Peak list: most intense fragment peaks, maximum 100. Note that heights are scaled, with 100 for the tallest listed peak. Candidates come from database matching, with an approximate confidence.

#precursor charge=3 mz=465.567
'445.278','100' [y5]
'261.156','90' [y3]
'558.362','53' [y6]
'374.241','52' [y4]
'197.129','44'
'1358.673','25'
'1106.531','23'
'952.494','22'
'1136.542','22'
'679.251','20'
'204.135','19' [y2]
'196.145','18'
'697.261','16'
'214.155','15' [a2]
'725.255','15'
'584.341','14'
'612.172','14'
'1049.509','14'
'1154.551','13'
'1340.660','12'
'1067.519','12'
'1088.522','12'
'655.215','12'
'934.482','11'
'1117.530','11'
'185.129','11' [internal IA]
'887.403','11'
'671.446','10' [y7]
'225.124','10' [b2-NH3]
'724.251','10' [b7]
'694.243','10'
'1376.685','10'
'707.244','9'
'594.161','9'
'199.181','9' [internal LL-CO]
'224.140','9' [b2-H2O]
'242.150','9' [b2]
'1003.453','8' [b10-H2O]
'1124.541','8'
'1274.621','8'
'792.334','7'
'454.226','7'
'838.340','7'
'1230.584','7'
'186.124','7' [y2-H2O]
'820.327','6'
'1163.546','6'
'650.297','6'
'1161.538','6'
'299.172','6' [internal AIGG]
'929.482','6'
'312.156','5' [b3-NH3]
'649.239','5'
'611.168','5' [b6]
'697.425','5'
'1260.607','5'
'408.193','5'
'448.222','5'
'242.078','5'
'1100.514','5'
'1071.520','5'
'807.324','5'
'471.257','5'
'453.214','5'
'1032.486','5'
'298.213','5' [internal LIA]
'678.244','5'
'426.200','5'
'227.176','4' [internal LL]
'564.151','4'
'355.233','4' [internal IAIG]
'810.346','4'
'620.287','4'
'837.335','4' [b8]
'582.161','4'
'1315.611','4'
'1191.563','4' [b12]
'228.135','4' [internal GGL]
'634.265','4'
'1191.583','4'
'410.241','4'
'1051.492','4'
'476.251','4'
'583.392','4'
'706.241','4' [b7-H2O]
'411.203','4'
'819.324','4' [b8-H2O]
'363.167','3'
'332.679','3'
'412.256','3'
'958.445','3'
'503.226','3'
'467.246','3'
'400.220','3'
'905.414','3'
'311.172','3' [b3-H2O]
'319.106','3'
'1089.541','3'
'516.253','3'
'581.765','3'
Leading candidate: QLSDGGLLIAIGGK and an iron(III) ion in place of three protons (+52.911 Da), position not fixed by the fragments
Assignment confidence: strong
Source protein: Acetyl-CoA carboxylase (ACC1, Q00955)
Protein positions: 657-670
Taxon: Saccharomyces cerevisiae

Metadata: Material from Saccharomyces cerevisiae was analysed. Recorded for this sample: material: affinity pull-down eluate. Proteins were subjected to digestion with trypsin. The experiment used Orbitrap Fusion Lumos as its mass spectrometer. Note that fragments of known charge are reported as if singly charged.